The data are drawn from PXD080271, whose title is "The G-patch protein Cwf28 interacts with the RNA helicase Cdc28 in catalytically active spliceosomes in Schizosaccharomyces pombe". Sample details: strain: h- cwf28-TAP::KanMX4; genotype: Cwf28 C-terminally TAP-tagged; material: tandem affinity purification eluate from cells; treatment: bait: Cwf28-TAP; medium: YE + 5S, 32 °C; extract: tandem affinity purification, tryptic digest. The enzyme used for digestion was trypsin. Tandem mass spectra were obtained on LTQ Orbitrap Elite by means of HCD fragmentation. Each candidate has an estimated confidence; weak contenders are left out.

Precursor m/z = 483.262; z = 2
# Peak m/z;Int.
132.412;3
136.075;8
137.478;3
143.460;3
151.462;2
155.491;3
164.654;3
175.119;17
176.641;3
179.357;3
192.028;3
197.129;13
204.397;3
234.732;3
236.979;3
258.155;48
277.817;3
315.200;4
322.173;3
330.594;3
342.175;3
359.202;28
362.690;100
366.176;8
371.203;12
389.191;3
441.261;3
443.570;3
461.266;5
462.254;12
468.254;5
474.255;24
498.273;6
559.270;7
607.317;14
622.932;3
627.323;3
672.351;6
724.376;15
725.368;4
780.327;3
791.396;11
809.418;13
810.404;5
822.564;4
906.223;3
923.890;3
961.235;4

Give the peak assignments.
175.119 y(1) +R | 359.202 y(3) +PS | 258.155 y(4)^2 +R | 371.203 y(6)^2 +PE | 322.173 b(3) +[Gln->pyro-Glu]-QLP | 607.317 b(5) +ER | 791.396 b(7) +PS | 342.175 y(3)-NH3 | 498.273 y(4)-NH3 | 627.323 y(5)-NH3 | 724.376 y(6)-NH3 | 362.690 y(6)-NH3^2 | 197.129 a(2) | 474.255 precursor-H2O^2

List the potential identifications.
- [Gln->pyro-Glu]-QLPERPSR (highly likely, 95%)

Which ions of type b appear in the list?
b3, b5 and b7.